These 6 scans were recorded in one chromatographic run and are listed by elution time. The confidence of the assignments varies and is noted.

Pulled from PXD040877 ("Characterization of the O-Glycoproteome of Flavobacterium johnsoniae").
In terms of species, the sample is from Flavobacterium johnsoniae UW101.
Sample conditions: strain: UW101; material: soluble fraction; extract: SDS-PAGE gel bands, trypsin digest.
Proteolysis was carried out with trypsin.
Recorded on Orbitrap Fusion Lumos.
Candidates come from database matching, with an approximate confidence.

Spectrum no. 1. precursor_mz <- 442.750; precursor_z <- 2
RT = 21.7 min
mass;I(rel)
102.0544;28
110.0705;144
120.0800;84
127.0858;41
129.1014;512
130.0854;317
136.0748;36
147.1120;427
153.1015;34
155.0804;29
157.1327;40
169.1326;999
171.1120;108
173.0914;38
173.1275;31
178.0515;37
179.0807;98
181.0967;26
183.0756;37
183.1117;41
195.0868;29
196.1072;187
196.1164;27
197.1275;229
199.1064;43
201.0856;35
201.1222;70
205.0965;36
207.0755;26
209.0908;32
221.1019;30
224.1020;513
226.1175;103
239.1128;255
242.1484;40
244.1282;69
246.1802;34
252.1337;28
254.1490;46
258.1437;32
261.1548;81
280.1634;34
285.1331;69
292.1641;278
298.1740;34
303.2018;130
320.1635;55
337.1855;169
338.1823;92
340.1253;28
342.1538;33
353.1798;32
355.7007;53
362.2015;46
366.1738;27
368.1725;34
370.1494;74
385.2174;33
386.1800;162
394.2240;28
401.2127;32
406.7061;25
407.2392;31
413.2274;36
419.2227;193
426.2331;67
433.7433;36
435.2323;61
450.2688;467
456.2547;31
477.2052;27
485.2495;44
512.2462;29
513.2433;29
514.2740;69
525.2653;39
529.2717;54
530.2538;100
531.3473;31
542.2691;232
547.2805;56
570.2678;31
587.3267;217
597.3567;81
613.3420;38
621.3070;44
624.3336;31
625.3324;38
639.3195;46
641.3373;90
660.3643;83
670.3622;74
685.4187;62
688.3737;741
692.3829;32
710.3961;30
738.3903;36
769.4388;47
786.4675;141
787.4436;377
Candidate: PVTHFGVK, very high, 99%
Calculated mass: 883.4916 Da
Taxon: Flavobacterium johnsoniae
Order not fixed by the main ion series: none
Ions assigned: immonium H at 110.0705; immonium F at 120.0800; y1-H2O at 129.1014; y1-NH3 at 130.0854; y1 at 147.1120; a2 at 169.1326; int(VT-CO) at 173.1275; int(VT-H2O) at 183.1117; b2 at 197.1275; int(VT) at 201.1222; int(FG) at 205.0965; int(TH-H2O) at 221.1019; int(TH) at 239.1128; y2 at 246.1802; b3-H2O at 280.1634; int(HF) at 285.1331; b3 at 298.1740; y3 at 303.2018; b6²⁺ at 320.1635; int(VTH) at 338.1823; int(HFG) at 342.1538; int(THF-H2O) at 368.1725; y7-H2O²⁺ at 385.2174; int(THF) at 386.1800; y7²⁺ at 394.2240; a4 at 407.2392; prec-H2O²⁺ at 433.7433; b4 at 435.2323; y4 at 450.2688; int(VTHF) at 485.2495; y5 at 587.3267; b6-H2O at 621.3070; b6 at 639.3195; y6-H2O at 670.3622; y6 at 688.3737; a7 at 710.3961; b7 at 738.3903; y7-H2O at 769.4388; y7 at 787.4436

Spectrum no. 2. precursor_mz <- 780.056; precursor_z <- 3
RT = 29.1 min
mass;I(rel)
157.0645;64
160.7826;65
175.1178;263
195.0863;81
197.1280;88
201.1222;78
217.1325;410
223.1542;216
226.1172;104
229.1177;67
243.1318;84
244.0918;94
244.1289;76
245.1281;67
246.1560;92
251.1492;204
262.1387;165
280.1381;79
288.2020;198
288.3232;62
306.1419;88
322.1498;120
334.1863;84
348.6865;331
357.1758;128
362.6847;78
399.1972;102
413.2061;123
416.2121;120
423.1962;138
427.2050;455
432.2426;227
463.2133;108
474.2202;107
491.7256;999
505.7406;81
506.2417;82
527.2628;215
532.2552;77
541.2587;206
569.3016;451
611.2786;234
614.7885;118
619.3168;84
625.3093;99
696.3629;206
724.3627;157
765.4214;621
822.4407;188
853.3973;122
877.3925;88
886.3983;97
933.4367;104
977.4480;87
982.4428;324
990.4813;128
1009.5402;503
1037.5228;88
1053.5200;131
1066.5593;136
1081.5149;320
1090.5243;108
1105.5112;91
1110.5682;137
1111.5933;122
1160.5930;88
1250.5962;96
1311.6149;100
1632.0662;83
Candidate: AAHH[+57.0215]HIEEVFTPFPVHGLDK, moderate, 70%; AAH[+57.0215]HHIEEVFTPFPVHGLDK, very low, 10%; AAHHH[+57.0215]IEEVFTPFPVHGLDK, very low, 5%
The fragments leave the site open.
Taxon: Flavobacterium johnsoniae
Ions assigned, taking the likeliest candidate: int(HG) at 195.0863; int(PV) at 197.1280; int(EV-CO) at 201.1222; int(PF-CO) at 217.1325; int(HI-CO) at 223.1542; int(EV) at 229.1177; int(IE) at 243.1318; y2-H2O at 244.1289; int(PF) at 245.1281; int(HI) at 251.1492; y2 at 262.1387; b3 at 280.1381; b5²⁺ at 306.1419; int(PVH) at 334.1863; b6²⁺ at 362.6847; int(HGLD) at 423.1962; b7²⁺ at 427.2050; y4 at 432.2426; b4 at 474.2202; b8²⁺ at 491.7256; b9-H2O²⁺ at 532.2552; b9²⁺ at 541.2587; y5 at 569.3016; b5 at 611.2786; b10²⁺ at 614.7885; int(PVHGLD) at 619.3168; a6 at 696.3629; b6 at 724.3627; y7 at 765.4214; b7 at 853.3973; b8 at 982.4428; y9 at 1009.5402; a9 at 1053.5200; b9 at 1081.5149; b11-H2O at 1311.6149

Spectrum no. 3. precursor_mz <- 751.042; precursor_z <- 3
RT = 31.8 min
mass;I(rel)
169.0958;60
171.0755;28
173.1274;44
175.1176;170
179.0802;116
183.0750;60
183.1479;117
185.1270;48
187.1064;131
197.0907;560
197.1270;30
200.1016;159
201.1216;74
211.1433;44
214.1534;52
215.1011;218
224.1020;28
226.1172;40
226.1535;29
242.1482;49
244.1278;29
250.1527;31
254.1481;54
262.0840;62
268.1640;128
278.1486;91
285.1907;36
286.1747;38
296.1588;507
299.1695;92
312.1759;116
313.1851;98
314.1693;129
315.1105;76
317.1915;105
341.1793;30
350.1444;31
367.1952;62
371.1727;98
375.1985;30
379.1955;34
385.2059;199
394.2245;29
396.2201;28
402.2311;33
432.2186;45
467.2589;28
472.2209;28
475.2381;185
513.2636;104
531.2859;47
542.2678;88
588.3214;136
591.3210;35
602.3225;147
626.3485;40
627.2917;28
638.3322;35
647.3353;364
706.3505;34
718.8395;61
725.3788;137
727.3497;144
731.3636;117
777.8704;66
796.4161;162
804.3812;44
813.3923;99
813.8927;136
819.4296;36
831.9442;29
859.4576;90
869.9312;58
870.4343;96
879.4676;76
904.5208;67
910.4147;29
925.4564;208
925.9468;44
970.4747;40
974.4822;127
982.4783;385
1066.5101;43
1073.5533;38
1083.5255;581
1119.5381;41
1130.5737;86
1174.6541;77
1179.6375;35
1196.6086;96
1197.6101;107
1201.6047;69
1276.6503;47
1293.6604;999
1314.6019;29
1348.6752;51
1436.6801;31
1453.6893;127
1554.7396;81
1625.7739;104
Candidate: [+42.0106]-ATVAQIATC[+57.0215]PITGEAHLYHR, high, 90%
Calculated mass: 2250.1215 Da
Taxon: Flavobacterium johnsoniae
Order not fixed by the main ion series: A1-T2
Ions assigned: int(TV-CO) at 173.1274; y1 at 175.1176; int(PI-CO) at 183.1479; int(IA) at 185.1270; a2 at 187.1064; b2-H2O at 197.0907; int(AQ) at 200.1016; int(TV) at 201.1216; int(PI) at 211.1433; int(QI-CO) at 214.1534; b2 at 215.1011; int(QI) at 242.1482; int(TC[+57.0215]) at 262.0840; a3 at 286.1747; b3-H2O at 296.1588; int(VAQ) at 299.1695; y2 at 312.1759; int(AQI) at 313.1851; b3 at 314.1693; b4-H2O at 367.1952; int(C[+57.0215]PI) at 371.1727; b4 at 385.2059; int(TC[+57.0215]PI) at 472.2209; y3 at 475.2381; b5 at 513.2636; y9²⁺ at 542.2678; y4 at 588.3214; b6 at 626.3485; y11-H2O²⁺ at 638.3322; y11²⁺ at 647.3353; y12-NH3²⁺ at 718.8395; y5 at 725.3788; y12²⁺ at 727.3497; y13²⁺ at 777.8704; y6 at 796.4161; y14-H2O²⁺ at 804.3812; y14²⁺ at 813.3923; y14²⁺ iso1 at 813.8927; y15²⁺ at 869.9312; y15²⁺ iso1 at 870.4343; y7 at 925.4564; b18²⁺ at 970.4747; y8 at 982.4783; y9 at 1083.5255; y10 at 1196.6086; y10 iso1 at 1197.6101; y11 at 1293.6604; y12 at 1453.6893; y13 at 1554.7396; y14 at 1625.7739

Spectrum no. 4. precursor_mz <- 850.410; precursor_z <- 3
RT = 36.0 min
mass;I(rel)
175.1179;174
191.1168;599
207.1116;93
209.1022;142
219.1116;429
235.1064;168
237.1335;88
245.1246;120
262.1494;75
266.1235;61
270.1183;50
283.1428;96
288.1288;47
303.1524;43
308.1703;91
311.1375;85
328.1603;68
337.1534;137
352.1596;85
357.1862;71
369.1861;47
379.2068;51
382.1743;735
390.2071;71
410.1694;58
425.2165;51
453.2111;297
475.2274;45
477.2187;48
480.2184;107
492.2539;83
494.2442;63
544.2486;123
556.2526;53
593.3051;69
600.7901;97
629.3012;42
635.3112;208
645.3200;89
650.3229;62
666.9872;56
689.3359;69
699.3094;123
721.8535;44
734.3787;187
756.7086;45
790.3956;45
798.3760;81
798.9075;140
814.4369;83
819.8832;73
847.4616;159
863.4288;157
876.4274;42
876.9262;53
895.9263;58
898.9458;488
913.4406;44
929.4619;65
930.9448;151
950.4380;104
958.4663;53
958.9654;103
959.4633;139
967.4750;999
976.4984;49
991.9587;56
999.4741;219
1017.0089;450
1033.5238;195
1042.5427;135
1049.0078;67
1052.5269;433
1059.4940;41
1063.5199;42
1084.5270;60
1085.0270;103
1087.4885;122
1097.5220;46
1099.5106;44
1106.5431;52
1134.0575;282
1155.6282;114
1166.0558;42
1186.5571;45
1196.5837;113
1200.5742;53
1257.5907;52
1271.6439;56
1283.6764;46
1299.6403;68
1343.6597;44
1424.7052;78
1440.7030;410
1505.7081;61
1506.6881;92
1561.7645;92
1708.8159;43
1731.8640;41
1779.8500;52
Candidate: AFYAVHAERPFYGELVE[+14.0157]FM[+15.9949]SR, high, 90%
Calculated mass: 2548.2209 Da
Taxon: Flavobacterium johnsoniae
Order not fixed by the main ion series: A1-F2, A7-F11, G13-E14, F18-M19
Ions assigned: y1 at 175.1179; a2 at 191.1168; b2 at 219.1116; y2-NH3 at 245.1246; y2 at 262.1494; y4-NH3²⁺ at 270.1183; int(AVH) at 308.1703; int(AER) at 357.1862; int(AVHA) at 379.2068; b3 at 382.1743; a4 at 425.2165; b4 at 453.2111; y4-CH4SO at 492.2539; int(HAER) at 494.2442; y4 at 556.2526; y5-CH4SO at 635.3112; b11²⁺ at 645.3200; b6 at 689.3359; y5 at 699.3094; y6-CH4SO at 734.3787; y6 at 798.3760; b14²⁺ at 819.8832; y7-CH4SO at 847.4616; b15²⁺ at 876.4274; b15²⁺ iso1 at 876.9262; y15-CH4SO²⁺ at 898.9458; y15²⁺ at 930.9448; y16-CH4SO²⁺ at 967.4750; y8-CH4SO at 976.4984; y16²⁺ at 999.4741; y17-CH4SO²⁺ at 1017.0089; y9-CH4SO at 1033.5238; y17²⁺ at 1049.0078; y18-CH4SO²⁺ at 1052.5269; y18²⁺ at 1084.5270; y18²⁺ iso1 at 1085.0270; y9 at 1097.5220; y19-CH4SO²⁺ at 1134.0575; y19²⁺ at 1166.0558; y10-CH4SO at 1196.5837; y11-CH4SO at 1343.6597; y12-CH4SO at 1440.7030

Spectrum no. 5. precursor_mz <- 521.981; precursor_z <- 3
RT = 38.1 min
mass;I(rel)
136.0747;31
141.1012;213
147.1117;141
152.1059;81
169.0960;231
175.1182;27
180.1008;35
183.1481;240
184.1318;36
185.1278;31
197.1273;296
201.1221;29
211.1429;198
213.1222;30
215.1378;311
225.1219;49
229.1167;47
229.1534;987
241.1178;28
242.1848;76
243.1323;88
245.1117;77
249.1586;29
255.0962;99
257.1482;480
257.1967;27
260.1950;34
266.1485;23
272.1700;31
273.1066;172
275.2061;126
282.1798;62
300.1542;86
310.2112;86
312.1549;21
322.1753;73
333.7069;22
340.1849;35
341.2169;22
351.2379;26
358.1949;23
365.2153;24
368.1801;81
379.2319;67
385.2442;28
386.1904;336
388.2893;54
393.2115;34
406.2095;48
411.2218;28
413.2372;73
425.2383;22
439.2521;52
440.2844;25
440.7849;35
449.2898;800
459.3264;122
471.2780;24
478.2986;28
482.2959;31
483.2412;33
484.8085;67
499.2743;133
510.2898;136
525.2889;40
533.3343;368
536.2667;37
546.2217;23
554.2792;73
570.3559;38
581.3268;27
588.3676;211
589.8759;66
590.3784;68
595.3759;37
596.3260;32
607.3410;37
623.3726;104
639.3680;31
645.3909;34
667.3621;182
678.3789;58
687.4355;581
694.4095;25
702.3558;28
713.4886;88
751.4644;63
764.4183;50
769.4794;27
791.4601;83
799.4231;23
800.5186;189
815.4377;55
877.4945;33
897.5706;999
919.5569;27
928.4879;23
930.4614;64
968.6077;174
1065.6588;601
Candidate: LE[+14.0157]ELPAPIVEALKK, moderate, 65%; LEE[+14.0157]LPAPIVEALKK, very low, 25%
The fragments leave the site open.
Taxon: Flavobacterium johnsoniae
Ions assigned, taking the likeliest candidate: int(PA-CO) at 141.1012; y1 at 147.1117; int(PA) at 169.0960; int(LP-CO) at 183.1481; int(AL) at 185.1278; int(VE-CO) at 201.1221; int(LP) at 211.1429; int(EL-CO) at 215.1378; int(EL-H2O) at 225.1219; int(VE) at 229.1167; a2 at 229.1534; int(LK) at 242.1848; int(EL) at 243.1323; int(E[+14.0157]E-CO) at 245.1117; int(E[+14.0157]E-H2O) at 255.0962; b2 at 257.1482; y2-H2O at 257.1967; int(PAP) at 266.1485; int(E[+14.0157]E) at 273.1066; y2 at 275.2061; int(LPA) at 282.1798; int(VEA) at 300.1542; int(PIV) at 310.2112; int(ELP-H2O) at 322.1753; int(ELP) at 340.1849; a3 at 358.1949; b3-H2O at 368.1801; int(LPAP) at 379.2319; b3 at 386.1904; y3 at 388.2893; int(ELPA) at 411.2218; int(IVEA) at 413.2372; int(PIVE) at 439.2521; y8-H2O²⁺ at 440.2844; y8²⁺ at 449.2898; y4 at 459.3264; a4 at 471.2780; int(PAPIV) at 478.2986; int(E[+14.0157]ELP) at 483.2412; y9²⁺ at 484.8085; b4 at 499.2743; int(PIVEA) at 510.2898; y10²⁺ at 533.3343; y5-H2O at 570.3559; y5 at 588.3676; y11²⁺ at 589.8759; y11²⁺ iso1 at 590.3784; b5 at 596.3260; int(PAPIVE) at 607.3410; int(PIVEAL) at 623.3726; a6 at 639.3680; y12-H2O²⁺ at 645.3909; b6 at 667.3621; y6 at 687.4355; b7 at 764.4183; y7 at 800.5186; b8 at 877.4945; y8 at 897.5706; y9 at 968.6077; y10 at 1065.6588

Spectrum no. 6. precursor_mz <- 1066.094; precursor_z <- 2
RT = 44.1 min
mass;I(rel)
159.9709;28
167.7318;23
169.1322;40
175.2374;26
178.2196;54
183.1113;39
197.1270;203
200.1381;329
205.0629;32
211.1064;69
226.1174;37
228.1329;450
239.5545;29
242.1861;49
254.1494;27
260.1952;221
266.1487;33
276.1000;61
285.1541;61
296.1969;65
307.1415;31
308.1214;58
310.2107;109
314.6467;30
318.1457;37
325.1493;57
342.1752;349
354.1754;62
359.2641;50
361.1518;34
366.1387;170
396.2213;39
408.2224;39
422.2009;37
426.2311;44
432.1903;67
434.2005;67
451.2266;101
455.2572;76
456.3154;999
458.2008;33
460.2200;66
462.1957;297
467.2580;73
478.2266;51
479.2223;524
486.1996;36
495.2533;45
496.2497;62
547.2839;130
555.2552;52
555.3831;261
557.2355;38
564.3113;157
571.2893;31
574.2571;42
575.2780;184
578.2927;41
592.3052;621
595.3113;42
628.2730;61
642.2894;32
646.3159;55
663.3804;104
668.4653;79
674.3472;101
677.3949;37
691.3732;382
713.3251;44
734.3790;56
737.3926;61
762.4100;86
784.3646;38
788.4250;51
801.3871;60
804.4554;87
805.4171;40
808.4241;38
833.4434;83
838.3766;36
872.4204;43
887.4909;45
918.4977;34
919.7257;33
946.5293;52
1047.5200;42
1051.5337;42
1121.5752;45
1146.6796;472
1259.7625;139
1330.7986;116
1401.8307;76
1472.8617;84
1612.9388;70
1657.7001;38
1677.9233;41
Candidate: NINLGM[+15.9949]AAALPN[-17.0265]GNLIVPVIK, very low, 35%; NINLGM[+15.9949]AAALPNGN[-17.0265]LIVPVIK, very low, 35%
The fragments leave the site open.
Ions assigned, taking the likeliest candidate: int(VP-CO) at 169.1322; int(VP) at 197.1270; a2 at 200.1381; int(GM[+15.9949]) at 205.0629; b2-NH3 at 211.1064; b2 at 228.1329; y2-H2O at 242.1861; y2 at 260.1952; int(GM[+15.9949]A) at 276.1000; int(NLG) at 285.1541; int(VPV) at 296.1969; int(IVP) at 310.2107; int(LGM[+15.9949]) at 318.1457; b3-NH3 at 325.1493; b3 at 342.1752; y3 at 359.2641; int(M[+15.9949]AAA) at 361.1518; int(PN[-17.0265]GN) at 366.1387; int(NLGM[+15.9949]) at 432.1903; b4 at 455.2572; y4 at 456.3154; int(PN[-17.0265]GNL) at 479.2223; b5-NH3 at 495.2533; y5 at 555.3831; int(PN[-17.0265]GNLI) at 592.3052; b6-CH4SO at 595.3113; b6-NH3 at 642.2894; y6 at 668.4653; b7-NH3 at 713.3251; b8-CH4SO at 737.3926; b8-NH3 at 784.3646; b8 at 801.3871; b9-CH4SO at 808.4241; b9 at 872.4204; y11 at 1146.6796; y12 at 1259.7625; y13 at 1330.7986; y14 at 1401.8307; y15 at 1472.8617; y17-CH4SO at 1612.9388